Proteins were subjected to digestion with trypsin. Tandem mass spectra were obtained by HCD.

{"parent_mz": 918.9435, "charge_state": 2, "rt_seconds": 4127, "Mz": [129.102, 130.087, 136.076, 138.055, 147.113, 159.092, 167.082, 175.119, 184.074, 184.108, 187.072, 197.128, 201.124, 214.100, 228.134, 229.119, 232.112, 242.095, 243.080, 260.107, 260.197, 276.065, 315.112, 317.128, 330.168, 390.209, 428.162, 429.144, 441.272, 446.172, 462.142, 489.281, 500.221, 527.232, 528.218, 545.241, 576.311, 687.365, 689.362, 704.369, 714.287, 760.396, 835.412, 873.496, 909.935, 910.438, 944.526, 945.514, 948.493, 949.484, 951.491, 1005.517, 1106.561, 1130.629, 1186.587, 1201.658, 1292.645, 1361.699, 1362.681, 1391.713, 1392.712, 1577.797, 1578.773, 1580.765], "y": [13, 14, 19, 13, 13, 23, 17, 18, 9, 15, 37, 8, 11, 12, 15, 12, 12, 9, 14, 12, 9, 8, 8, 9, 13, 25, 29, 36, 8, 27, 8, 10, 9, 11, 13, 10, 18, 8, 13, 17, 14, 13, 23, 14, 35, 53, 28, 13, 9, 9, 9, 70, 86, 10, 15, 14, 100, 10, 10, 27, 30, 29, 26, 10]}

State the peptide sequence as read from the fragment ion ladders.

Neutral precursor mass: 1835.872 Da, from m/z 918.9435 at charge 2+.

From a start of water plus a proton (19.018), the y ions read from the C-terminal end:
y1 175.119: +156.101 = R
y ion 390.209: +215.090 = a gap (could be N + T, or Q + S, in either order)
y ion 489.281: +99.072 = V
y ion 576.311: +87.030 = S
y ion 704.369: +128.058 = Q
y ion 835.412: +131.043 = M
y ion 948.493: +113.081 = L/I
y ion 1005.517: +57.024 = G
y ion 1106.561: +101.044 = T
y ion 1292.645: +186.084 = W
y ion 1391.713: +99.068 = V
End of the y ladder to MH+: 445.17 = residues not identified by this step

b series | from N-terminus | start H+ (1.007):
b2 260.107: +259.100 = a gap (could be C(+57.02) + V, or M + Q, in either order)
b3 317.128: +57.021 = G
b4 446.172: +129.044 = E
b5 545.241: +99.069 = V

Putting the steps together: [259.100]GEVWTGLMQSV[215.090]R. This is not a full sequence. I and L are not distinguished.

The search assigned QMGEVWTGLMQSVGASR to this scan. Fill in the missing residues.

259.100 Da is QM, whose residues add up to 259.099.
215.090 Da is GAS, whose residues add up to 215.091.
Its calculated mass is 1835.866 Da, and the precursor gives 1835.872.

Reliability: high, 99%
Peak identities: 159.092: Imm-W, 175.119: y1, 187.072: internal-GE, 201.124: internal-EV-CO, 228.134: internal-VGA, 229.119: internal-EV, 232.112: a2, 242.095: b2-H2O, 243.080: b2-NH3, 260.107: b2, 317.128: b3, 390.209: y4, 428.162: b4-H2O, 429.144: b4-NH3, 446.172: b4, 489.281: y5, 527.232: b5-H2O, 528.218: b5-NH3, 545.241: b5, 576.311: y6, 704.369: y7, 714.287: b6-NH3, 835.412: y8, 909.935: precursor-H2O++, 910.438: precursor-H2O++ isotope, 948.493: y9, 1005.517: y10, 1106.561: y11, 1292.645: y12, 1391.713: y13, 1392.712: y13 isotope